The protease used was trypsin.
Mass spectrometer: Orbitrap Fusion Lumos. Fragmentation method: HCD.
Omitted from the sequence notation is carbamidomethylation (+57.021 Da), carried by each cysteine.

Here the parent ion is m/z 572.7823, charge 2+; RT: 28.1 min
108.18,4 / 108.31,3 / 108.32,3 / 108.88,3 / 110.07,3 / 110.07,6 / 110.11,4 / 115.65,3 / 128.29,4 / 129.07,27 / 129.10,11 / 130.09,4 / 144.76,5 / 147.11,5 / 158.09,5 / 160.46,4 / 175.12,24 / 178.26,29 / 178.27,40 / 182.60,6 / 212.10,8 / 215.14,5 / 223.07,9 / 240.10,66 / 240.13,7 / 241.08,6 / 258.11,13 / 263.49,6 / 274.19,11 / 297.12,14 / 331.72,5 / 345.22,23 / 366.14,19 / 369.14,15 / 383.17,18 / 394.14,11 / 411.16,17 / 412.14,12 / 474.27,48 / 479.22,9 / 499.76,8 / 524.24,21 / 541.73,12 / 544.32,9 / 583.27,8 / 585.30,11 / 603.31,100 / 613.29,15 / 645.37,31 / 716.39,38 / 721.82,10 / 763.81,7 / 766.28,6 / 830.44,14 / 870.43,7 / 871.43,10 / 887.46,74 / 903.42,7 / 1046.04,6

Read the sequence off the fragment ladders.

With m/z 572.7823 and charge 2+, the precursor has a neutral mass of 1143.550 Da.

y-ion series, C-terminus onward, starting at 19.018 (water plus a proton):
y1 175.12: +156.10 = R
y2 274.19: +99.07 = V
y3 345.22: +71.03 = A
y4 474.27: +129.05 = E
y5 603.31: +129.04 = E
y6 716.39: +113.08 = L/I
y7 830.44: +114.05 = N
y8 887.46: +57.02 = G
Last y -> MH+ (whole peptide): 257.10 = tentatively A + W, or C(+57.02) + P, or E + Q, order unknown

Together the steps give [257.10]GNLEEAVR, with each open stretch written as its mass. Read L as L or I.

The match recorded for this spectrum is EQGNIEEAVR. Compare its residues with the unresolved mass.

257.10 Da is EQ, whose residues add up to 257.101.
The whole peptide comes to 1143.552 Da, against 1143.550 measured.

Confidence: 99%
Assigned peaks: 175.12 (y1), 274.19 (y2), 345.22 (y3), 474.27 (y4), 603.31 (y5), 716.39 (y6), 830.44 (y7), 887.46 (y8), 258.11 (b2), 158.09 (y1-NH3), 585.30 (y5-H2O), 870.43 (y8-NH3), 240.10 (b2-H2O), 241.08 (b2-NH3), 297.12 (b3-H2O), 411.16 (b4-H2O), 412.14 (b4-NH3), 524.24 (b5-H2O)